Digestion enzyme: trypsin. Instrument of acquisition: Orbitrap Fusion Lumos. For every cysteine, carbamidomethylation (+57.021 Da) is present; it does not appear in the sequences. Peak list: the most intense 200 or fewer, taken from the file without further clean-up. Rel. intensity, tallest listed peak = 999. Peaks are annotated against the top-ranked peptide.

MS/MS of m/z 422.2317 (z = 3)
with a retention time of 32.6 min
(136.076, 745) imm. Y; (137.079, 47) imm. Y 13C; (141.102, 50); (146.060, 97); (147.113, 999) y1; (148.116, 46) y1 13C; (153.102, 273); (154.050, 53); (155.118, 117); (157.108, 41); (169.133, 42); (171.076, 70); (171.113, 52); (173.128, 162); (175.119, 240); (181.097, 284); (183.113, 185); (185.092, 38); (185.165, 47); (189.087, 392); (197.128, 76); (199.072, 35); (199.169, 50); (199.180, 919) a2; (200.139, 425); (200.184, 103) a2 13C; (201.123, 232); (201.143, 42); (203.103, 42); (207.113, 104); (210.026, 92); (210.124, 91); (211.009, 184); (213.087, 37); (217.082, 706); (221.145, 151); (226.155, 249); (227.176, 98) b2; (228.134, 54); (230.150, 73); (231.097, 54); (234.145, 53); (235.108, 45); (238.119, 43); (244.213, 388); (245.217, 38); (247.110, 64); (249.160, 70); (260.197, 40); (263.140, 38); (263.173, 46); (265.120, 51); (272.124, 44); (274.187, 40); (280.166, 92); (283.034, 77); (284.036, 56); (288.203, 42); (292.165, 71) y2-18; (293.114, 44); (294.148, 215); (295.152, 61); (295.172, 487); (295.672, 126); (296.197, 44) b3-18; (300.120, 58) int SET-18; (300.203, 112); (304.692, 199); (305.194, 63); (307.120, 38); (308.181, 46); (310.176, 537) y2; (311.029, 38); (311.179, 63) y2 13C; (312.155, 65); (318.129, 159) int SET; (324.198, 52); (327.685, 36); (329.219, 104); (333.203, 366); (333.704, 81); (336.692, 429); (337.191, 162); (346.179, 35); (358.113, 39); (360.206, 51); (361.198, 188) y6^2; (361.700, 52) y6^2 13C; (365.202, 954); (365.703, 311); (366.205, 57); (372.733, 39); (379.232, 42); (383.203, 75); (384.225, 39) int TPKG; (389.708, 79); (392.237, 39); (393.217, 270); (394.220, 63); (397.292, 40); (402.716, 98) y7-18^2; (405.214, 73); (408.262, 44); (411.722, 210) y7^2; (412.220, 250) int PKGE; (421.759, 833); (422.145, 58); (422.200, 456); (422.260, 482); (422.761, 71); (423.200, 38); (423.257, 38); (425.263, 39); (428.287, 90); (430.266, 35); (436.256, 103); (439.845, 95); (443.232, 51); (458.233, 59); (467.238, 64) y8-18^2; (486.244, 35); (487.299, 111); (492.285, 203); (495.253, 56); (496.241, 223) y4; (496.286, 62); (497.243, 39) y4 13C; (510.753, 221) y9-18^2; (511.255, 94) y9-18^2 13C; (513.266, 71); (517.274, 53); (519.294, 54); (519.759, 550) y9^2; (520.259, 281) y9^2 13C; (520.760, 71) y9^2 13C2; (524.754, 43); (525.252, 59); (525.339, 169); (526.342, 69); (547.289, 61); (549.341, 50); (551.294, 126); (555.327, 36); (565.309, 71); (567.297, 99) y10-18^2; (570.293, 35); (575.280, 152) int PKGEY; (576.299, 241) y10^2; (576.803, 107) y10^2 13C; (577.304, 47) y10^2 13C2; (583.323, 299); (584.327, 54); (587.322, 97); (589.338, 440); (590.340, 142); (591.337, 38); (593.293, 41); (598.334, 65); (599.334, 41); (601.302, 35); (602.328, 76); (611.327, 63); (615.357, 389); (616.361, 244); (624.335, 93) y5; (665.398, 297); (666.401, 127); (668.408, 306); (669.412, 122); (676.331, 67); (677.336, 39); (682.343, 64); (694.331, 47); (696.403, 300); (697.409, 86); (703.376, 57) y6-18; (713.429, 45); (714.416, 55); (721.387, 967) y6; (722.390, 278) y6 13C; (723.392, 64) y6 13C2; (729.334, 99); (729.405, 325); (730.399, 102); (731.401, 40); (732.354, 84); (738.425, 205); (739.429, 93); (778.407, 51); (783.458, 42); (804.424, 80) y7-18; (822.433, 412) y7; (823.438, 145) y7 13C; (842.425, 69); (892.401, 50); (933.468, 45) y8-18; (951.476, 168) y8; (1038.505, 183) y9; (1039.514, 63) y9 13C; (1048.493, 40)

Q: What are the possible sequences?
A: LLSETPKGEYK
Conf.: confident